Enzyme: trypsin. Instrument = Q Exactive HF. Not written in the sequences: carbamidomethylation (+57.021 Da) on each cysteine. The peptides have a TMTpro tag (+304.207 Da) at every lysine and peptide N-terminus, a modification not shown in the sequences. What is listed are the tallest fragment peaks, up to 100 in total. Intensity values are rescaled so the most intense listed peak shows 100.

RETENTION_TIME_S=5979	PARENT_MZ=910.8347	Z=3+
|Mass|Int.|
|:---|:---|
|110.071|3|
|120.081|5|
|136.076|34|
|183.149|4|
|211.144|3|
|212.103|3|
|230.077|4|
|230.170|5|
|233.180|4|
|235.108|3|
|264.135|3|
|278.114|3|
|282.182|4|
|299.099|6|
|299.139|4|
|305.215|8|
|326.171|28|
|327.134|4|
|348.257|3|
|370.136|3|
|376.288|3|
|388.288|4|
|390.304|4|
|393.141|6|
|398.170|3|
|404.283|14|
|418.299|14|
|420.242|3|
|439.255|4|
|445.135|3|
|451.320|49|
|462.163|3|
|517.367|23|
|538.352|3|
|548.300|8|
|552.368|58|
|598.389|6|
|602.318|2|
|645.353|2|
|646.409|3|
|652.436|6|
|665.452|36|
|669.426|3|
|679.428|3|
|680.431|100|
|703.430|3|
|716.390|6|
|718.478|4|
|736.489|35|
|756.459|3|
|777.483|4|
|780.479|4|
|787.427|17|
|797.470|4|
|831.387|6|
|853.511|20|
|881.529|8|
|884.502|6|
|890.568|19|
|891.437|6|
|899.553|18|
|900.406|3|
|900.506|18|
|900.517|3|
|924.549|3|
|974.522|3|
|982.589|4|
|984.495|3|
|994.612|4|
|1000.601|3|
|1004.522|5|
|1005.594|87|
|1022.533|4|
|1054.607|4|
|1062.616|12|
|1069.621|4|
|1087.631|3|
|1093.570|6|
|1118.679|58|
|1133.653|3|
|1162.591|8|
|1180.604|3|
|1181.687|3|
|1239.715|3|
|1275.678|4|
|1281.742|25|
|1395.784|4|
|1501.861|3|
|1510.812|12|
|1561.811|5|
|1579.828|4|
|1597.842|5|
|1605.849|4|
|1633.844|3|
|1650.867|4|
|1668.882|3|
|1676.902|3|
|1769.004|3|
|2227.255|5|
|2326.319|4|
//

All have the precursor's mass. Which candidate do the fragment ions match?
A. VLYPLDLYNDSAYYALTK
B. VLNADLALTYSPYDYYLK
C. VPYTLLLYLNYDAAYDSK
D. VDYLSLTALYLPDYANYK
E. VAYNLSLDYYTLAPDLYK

A (VLYPLDLYNDSAYYALTK). Matched fragment ions of the b and y series: 19 for A, 3 for B, 3 for C, 3 for D and 2 for E.

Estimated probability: 99%
Annotated peaks: 680.431 is b(3)+, 1005.594 is b(6)+, 552.368 is y(2)+, 1118.679 is b(7)+, 451.320 is y(1)+, 665.452 is y(3)+, 736.489 is y(4)+, 136.076 is imm. Y, 326.171 is internal-PLD, 1281.742 is b(8)+, 517.367 is b(2)+, 890.568 is b(5)+, 899.553 is y(5)+, 404.283 is b(1)+, 1062.616 is y(6)+, 1510.812 is b(10)+, 305.215 is tag ion, 393.141 is internal-YND, 652.436 is a(3)+, 1597.842 is b(11)+, 777.483 is b(4)+, 1395.784 is b(9)+, 299.139 is internal-YY-CO, 327.134 is internal-YY, 439.255 is internal-PLDL, 1650.867 is b(12)-H2O+, 230.077 is internal-ND, 1579.828 is b(11)-H2O+, 718.478 is y(4)-H2O+, 183.149 is internal-PL-CO, 278.114 is internal-YN, 211.144 is internal-PL, 398.170 is internal-AYY, 376.288 is a(1)+, 1133.653 is y(7)+, 235.108 is internal-AY, 1668.882 is b(12)+, 602.318 is internal-PLDLY